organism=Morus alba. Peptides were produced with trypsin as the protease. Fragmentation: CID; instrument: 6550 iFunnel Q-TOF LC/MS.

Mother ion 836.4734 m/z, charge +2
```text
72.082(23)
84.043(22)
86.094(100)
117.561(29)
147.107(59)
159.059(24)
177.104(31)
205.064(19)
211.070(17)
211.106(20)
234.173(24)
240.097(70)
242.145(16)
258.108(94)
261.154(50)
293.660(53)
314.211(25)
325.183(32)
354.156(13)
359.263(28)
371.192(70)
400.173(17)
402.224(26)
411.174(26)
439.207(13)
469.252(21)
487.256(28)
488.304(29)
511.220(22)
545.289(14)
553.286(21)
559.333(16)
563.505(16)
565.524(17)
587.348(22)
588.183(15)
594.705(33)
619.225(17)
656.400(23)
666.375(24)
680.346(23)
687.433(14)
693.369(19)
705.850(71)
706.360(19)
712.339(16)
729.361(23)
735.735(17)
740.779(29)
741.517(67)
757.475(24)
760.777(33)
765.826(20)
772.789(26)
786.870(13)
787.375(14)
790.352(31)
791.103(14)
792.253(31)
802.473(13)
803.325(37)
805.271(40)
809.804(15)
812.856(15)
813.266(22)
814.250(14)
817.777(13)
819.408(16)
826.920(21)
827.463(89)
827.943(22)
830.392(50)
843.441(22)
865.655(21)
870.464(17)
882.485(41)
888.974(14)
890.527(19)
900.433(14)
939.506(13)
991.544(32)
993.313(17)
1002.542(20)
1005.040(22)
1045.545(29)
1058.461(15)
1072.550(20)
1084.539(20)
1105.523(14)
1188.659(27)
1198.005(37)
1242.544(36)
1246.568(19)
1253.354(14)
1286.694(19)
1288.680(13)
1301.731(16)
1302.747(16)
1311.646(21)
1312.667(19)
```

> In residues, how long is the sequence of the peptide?
14 residues in total.

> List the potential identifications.
EQILSIWDKAEVIK
How sure: secure

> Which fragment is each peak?
86.094  imm. L/I
258.108  b2+
827.463  prec-H2O++
371.192  b3+
240.097  b2-H2O+
488.304  y4+
359.263  y3+
1188.659  y10+
666.375  b6-H2O+
72.082  imm. V
827.943  prec-NH3++
84.043  imm. E-H2O
553.286  b5-H2O+
870.464  b7+
559.333  y5+
1301.731  y11+
687.433  y6+
802.473  y7+

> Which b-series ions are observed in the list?
b2, b3 and b7.

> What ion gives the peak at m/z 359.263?
At m/z 359.263: y3+, corresponding to the last 3 residues (VIK), charge 1+.

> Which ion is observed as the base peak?
The peak at m/z 86.094 comes from imm. L/I, that is, the immonium ion of leucine or isoleucine.